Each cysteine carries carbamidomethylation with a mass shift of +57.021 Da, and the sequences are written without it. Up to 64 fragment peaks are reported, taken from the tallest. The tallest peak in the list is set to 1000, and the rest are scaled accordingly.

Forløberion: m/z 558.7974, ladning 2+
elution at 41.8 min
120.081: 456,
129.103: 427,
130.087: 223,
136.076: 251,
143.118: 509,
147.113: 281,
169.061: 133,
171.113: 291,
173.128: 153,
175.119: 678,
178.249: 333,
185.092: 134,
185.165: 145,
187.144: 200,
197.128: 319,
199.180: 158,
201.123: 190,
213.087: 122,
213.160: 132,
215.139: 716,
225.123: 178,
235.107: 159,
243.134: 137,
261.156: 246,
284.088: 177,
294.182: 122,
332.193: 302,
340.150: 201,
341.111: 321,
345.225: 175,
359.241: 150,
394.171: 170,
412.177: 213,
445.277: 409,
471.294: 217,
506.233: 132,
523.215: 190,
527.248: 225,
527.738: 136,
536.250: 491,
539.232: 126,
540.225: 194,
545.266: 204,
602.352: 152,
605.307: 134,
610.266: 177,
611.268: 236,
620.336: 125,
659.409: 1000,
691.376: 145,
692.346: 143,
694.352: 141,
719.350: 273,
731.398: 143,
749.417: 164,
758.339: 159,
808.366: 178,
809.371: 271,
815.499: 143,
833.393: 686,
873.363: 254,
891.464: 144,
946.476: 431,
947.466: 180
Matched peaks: 147.113 y1 +K | 261.156 y3 +GG | 332.193 y4 +A | 445.277 y5 +L | 659.409 y7 +TI | 815.499 y9 +GV | 129.103 y1-H2O | 130.087 y1-NH3 | 169.061 b2-H2O | 284.088 b3-H2O | 341.111 b4-H2O
Leading candidate: EGDGVTILAGGK (99%)
Modifications: none | Formula: C47H81N13O18 | Intensity explained: 23% | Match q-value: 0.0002 | Precursor neutral mass: 1115.580 Da | Residues whose order the peaks leave open: E1-D3, G4-V5, T6-I7

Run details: Organism(s): Moorella thermoacetica ATCC 39073. The sample: strain: ATCC 39073. The proteins had been digested by trypsin. Fragmentation by HCD; spectra measured on Orbitrap Fusion Lumos.